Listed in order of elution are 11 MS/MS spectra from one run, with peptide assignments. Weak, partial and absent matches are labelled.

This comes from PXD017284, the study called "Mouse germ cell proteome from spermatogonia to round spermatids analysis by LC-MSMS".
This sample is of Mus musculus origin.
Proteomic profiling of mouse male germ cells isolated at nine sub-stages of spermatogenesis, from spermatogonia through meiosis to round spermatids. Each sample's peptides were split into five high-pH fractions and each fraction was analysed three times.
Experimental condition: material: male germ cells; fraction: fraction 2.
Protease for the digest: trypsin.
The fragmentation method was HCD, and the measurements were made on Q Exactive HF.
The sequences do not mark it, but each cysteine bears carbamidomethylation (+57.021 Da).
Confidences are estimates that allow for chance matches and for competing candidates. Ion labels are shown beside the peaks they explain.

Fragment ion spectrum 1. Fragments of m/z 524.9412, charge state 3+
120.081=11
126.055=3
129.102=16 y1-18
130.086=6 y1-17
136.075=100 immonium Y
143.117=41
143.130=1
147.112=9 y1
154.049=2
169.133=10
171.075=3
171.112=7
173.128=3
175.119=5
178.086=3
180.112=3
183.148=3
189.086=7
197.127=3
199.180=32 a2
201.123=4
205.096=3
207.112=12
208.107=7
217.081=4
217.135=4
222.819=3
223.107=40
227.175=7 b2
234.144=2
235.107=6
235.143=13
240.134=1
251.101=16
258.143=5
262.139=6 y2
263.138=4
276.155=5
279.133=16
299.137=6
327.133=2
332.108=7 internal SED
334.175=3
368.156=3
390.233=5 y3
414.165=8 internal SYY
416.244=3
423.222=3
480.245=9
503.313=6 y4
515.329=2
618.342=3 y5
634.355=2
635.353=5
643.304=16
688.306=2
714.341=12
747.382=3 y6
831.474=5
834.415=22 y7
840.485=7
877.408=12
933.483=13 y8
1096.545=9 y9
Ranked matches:
  IISYYVSEDLKDK (prob. 99%)
Cleavages seen: 10 of 12
Source protein: Switch-associated protein 70 (Swap70, Q6A028)
Protein positions: 238-250
Taxon: Mus musculus
Cleavage: one end was not made by the enzyme
Residues the ladder does not order: S3-Y4

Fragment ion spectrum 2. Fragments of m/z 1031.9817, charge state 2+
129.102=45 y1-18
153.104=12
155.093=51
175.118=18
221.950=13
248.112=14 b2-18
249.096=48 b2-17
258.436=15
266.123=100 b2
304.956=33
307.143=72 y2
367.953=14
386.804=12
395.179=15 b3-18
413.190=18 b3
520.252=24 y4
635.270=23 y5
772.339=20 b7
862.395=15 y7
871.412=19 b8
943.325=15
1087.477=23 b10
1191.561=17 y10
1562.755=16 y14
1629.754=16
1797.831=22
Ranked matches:
  HQFSSNAVTDINLDNVCK selected as M+1 (prob. 99%)
Cleavages seen: 10 of 17
Source protein: Ubiquitin carboxyl-terminal hydrolase 34 (Usp34, Q6ZQ93)
Protein positions: 877-894
Taxon: Mus musculus
Residues the ladder does not order: H1-Q2, S5-A7, T9-D10, N12-L13, N15-V16, C17-K18

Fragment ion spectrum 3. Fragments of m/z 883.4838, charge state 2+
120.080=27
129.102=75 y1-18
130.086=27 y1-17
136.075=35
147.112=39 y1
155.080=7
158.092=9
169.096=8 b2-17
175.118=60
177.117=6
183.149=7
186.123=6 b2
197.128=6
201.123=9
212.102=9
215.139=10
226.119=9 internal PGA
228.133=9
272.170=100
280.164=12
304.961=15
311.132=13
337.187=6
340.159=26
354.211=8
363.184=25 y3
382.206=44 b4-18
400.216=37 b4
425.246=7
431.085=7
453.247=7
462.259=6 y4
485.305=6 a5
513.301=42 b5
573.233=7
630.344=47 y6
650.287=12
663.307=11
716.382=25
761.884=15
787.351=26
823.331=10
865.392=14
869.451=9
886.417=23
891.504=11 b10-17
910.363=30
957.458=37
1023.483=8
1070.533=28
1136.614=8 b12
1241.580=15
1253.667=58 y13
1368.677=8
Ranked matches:
  KGVN[Deamidated]LPGAAVDLPAVSEK (prob. 90%)
Cleavages seen: 7 of 17
Source protein: Pyruvate kinase PKM (Pkm, P52480)
Protein positions: 207-224
Taxon: Mus musculus
Residues the ladder does not order: K1-G2, V3-N4, P6-L12, P13-A14, S16-E17

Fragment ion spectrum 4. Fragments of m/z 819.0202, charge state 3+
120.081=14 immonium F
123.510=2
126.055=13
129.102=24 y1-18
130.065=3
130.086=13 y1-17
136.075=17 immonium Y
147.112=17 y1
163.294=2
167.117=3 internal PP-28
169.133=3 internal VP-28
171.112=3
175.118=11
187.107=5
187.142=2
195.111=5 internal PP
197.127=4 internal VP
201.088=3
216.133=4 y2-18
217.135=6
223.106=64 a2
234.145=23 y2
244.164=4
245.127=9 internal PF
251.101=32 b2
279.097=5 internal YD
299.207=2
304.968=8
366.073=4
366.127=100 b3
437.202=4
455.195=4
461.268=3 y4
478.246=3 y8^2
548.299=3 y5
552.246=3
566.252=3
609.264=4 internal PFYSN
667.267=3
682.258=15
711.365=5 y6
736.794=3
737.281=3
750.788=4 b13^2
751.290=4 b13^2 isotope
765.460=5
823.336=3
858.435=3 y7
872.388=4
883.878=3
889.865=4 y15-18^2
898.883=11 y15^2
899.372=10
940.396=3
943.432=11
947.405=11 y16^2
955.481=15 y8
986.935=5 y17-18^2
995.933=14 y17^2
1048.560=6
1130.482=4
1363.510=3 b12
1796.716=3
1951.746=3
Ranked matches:
  SYDVPPPPMEPDHPFYSNISK with a calcium ion in place of two protons (+37.947 Da); the site is not settled (prob. 90%)
Source protein: Phosphoglycerate mutase 1 (Pgam1, Q9DBJ1)
Protein positions: 118-138
Taxon: Mus musculus

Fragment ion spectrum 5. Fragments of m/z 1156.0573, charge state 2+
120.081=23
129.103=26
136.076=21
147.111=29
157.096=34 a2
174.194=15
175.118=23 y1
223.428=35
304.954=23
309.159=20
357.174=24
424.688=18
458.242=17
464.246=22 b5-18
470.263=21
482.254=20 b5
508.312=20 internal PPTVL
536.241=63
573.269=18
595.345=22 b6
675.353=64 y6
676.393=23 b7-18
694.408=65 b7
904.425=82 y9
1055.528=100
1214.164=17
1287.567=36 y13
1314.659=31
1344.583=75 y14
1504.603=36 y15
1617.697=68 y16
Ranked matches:
  SPPTVLVICGPGNN[Deamidated]GGDGLVCAR (prob. 85%)
Cleavages seen: 9 of 22
Source protein: NAD(P)H-hydrate epimerase (Naxe, Q8K4Z3)
Protein positions: 101-123
Taxon: Mus musculus
Residues the ladder does not order: S1-V5, P11-N14, G15-D17, G18-A22

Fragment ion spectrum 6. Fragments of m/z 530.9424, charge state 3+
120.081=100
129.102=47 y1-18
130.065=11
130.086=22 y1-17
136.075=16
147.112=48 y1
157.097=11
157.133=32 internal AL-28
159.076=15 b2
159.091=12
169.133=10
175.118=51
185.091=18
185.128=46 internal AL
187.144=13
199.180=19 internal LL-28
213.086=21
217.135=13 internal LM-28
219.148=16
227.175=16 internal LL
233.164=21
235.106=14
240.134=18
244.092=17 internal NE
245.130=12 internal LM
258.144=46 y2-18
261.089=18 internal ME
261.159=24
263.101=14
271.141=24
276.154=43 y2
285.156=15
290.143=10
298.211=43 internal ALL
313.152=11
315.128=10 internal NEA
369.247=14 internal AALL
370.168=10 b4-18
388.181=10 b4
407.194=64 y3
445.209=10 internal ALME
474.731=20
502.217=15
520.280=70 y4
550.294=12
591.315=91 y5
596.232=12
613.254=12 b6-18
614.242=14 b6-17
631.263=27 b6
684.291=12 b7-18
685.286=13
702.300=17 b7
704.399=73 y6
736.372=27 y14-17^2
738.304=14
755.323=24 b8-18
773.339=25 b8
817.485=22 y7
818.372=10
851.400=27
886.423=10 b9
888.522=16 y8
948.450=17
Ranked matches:
  TGTQNEAALLALMEK selected as M+1 (prob. 99%)
Cleavages seen: 11 of 14
Source protein: Probable RNA-binding protein 46 (Rbm46, P86049)
Protein positions: 17-31
Taxon: Mus musculus
Residues the ladder does not order: T1-G2, T3-Q4, N5-E6

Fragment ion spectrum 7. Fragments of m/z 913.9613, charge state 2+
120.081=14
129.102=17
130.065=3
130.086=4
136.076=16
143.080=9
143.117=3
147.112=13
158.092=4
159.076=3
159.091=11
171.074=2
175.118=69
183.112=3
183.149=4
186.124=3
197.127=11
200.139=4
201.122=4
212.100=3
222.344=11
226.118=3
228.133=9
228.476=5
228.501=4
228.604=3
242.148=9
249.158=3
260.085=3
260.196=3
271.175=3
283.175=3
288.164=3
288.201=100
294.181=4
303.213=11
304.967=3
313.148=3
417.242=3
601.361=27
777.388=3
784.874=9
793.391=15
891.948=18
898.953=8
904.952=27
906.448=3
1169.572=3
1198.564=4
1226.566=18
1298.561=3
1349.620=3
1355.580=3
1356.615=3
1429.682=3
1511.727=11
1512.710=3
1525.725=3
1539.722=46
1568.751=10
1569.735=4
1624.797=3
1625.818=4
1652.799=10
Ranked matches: no reliable match

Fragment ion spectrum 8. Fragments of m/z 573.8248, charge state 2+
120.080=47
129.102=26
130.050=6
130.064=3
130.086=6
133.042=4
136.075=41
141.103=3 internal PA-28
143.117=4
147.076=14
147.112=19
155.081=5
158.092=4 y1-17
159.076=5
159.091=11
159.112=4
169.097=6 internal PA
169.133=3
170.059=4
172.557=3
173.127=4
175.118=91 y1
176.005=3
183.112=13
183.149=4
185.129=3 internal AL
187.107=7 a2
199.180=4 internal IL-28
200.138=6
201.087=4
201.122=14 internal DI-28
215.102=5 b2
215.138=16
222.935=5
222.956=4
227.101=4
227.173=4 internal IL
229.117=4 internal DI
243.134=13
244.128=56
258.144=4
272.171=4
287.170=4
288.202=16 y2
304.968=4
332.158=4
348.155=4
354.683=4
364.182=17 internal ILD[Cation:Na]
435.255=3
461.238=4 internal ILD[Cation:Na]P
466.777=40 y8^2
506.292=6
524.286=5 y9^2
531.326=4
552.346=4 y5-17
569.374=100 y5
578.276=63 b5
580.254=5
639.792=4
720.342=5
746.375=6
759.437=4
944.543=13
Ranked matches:
  VDILDPALLR, carrying a sodium ion in place of a proton (+21.982 Da) at an undetermined site (prob. 90%)
Source protein: 26S proteasome regulatory subunit 6A (Psmc3, O88685)
Protein positions: 338-347
Taxon: Mus musculus

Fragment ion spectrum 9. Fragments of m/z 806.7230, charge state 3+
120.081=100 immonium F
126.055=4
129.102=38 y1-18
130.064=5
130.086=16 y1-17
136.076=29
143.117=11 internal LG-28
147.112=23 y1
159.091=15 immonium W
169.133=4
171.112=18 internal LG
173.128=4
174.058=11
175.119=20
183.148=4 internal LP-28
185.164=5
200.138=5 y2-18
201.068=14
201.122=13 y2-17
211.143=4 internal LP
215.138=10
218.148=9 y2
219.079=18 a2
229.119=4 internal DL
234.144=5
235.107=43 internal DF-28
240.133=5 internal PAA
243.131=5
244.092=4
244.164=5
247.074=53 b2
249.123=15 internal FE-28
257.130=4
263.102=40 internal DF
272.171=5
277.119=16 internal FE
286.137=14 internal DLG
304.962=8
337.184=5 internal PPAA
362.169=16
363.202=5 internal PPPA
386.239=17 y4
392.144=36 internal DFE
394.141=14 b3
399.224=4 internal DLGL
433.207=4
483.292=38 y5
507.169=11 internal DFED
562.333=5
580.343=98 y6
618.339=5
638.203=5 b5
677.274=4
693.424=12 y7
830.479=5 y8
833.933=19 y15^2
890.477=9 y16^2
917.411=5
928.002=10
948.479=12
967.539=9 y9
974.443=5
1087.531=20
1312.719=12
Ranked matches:
  MDFEDLGLVDWEHHLPPPAAK selected as M+1 (prob. 99%)
Cleavages seen: 12 of 20
Source protein: E3 ubiquitin-protein ligase RNF181 (Rnf181, Q9CY62)
Protein positions: 48-68
Taxon: Mus musculus
Residues the ladder does not order: M1-D2, E4-D5, G7-E12, P18-A19

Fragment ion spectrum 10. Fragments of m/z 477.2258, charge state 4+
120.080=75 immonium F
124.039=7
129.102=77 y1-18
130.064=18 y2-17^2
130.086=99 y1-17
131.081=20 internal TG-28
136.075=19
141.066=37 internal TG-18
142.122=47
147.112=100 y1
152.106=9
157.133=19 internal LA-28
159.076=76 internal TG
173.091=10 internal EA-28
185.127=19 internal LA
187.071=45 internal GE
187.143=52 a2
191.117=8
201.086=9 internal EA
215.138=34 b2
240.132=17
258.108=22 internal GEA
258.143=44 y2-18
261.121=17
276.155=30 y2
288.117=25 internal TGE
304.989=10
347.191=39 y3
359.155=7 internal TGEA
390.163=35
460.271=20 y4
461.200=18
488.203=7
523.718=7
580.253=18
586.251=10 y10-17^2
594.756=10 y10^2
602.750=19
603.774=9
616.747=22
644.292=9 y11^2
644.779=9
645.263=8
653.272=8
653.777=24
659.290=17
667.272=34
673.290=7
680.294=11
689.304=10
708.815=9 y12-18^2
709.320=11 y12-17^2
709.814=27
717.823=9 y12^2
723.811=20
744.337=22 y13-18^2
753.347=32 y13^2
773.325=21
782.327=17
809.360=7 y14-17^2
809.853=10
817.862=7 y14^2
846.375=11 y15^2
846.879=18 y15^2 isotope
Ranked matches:
  ITGEAFVQFASQELAEK with a calcium ion in place of two protons (+37.947 Da); the site is not settled (prob. 90%)
Source protein: Heterogeneous nuclear ribonucleoprotein F (Hnrnpf, Q9Z2X1)
Protein positions: 151-167
Taxon: Mus musculus

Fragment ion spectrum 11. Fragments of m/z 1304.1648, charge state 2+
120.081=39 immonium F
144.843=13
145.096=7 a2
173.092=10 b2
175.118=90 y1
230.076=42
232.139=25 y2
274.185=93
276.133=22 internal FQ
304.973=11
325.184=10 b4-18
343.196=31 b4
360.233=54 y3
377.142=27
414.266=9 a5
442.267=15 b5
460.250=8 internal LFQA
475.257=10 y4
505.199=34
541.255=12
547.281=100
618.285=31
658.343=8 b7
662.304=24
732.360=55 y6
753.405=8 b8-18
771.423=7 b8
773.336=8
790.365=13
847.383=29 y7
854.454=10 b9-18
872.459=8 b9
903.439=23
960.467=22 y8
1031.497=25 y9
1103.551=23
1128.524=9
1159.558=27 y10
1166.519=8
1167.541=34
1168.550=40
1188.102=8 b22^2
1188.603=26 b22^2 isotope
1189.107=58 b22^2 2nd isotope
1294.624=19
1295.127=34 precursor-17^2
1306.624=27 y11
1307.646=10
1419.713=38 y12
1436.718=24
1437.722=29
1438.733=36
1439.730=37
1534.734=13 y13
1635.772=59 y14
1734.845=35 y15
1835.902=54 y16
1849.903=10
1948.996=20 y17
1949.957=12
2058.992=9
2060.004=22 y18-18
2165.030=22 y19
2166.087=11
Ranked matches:
  TALGVSELTVTDLFQAIDQEDKGR selected as M+1 (prob. 99%)
Cleavages seen: 19 of 23
Source protein: Lysophosphatidylcholine acyltransferase 1 (Lpcat1, Q3TFD2)
Protein positions: 447-470
Taxon: Mus musculus
Residues the ladder does not order: T1-A2, L3-G4, S6-E7, Q19-E20